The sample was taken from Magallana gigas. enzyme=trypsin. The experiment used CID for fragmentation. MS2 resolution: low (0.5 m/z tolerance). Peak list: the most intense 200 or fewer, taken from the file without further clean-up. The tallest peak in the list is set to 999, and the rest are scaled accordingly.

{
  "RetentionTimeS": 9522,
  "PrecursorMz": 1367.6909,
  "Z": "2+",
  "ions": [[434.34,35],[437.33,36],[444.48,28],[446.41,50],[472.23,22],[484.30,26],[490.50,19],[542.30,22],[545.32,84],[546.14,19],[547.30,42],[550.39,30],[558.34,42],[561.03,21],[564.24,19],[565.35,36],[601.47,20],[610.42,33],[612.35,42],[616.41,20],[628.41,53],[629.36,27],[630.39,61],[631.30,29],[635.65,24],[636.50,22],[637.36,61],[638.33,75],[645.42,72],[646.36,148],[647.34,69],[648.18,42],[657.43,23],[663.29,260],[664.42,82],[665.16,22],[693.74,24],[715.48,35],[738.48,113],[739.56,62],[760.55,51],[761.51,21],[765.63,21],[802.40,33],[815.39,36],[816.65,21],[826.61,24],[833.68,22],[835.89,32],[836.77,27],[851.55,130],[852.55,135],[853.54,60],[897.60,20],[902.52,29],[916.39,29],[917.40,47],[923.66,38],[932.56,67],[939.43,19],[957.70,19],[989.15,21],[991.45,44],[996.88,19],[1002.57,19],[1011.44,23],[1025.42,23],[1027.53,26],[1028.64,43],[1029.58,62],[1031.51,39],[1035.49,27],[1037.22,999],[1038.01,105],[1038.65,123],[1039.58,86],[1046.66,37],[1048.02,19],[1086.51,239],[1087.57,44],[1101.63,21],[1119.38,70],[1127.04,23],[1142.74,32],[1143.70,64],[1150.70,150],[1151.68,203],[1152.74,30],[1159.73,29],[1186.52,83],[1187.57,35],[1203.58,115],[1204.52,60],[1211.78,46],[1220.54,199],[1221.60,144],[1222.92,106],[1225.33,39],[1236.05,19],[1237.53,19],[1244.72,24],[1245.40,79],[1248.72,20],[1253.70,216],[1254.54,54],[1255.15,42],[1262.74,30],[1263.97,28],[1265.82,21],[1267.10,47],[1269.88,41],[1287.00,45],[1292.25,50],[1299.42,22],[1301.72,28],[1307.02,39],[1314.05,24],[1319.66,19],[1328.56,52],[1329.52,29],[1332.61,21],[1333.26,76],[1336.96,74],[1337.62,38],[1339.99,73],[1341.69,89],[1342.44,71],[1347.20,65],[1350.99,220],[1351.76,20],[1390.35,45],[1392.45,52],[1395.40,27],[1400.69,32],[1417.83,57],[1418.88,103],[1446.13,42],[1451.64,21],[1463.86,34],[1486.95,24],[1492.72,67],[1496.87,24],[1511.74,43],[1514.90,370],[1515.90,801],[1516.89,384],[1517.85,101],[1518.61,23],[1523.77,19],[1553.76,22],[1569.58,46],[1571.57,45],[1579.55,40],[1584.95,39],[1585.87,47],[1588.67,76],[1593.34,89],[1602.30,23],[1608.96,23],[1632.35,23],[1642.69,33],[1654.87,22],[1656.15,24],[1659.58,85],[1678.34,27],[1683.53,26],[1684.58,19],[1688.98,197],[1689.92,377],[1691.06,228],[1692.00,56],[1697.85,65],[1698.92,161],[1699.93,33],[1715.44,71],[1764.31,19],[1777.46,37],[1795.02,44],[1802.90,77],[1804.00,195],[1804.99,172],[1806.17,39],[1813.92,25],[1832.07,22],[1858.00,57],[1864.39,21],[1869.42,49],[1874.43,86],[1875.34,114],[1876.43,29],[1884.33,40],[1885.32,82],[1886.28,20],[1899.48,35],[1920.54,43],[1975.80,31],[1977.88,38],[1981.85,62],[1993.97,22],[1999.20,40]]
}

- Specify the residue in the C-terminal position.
  It is arginine (R).

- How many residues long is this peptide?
  Length: 24 residues.

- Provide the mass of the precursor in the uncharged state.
  Subtract 1.00728 from the m/z and multiply the result by 2: 2733.367 Da.

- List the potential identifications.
  1) TQGYNVPTANC(+71.04)PGPILWLTSLFDR (confidence 90%)

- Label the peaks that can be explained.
  * 437.33 = y3
* 547.30 = b5-NH3
* 550.39 = y4
* 637.36 = y5
* 645.42 = b6-H2O
* 646.36 = b6-NH3
* 647.34 = b6-NH3 isotope
* 663.29 = b6
* 664.42 = b6 isotope
* 738.48 = y6
* 739.56 = y6 isotope
* 851.55 = y7
* 932.56 = b9
* 1028.64 = b10-H2O
* 1029.58 = b10-NH3
* 1150.70 = y9
* 1203.58 = b11-NH3
* 1204.52 = b11-NH3 isotope
* 1220.54 = b11
* 1221.60 = b11 isotope
* 1417.83 = y12
* 1496.87 = y13-H2O
* 1514.90 = y13
* 1688.98 = y14
* 1697.85 = b16
* 1802.90 = y15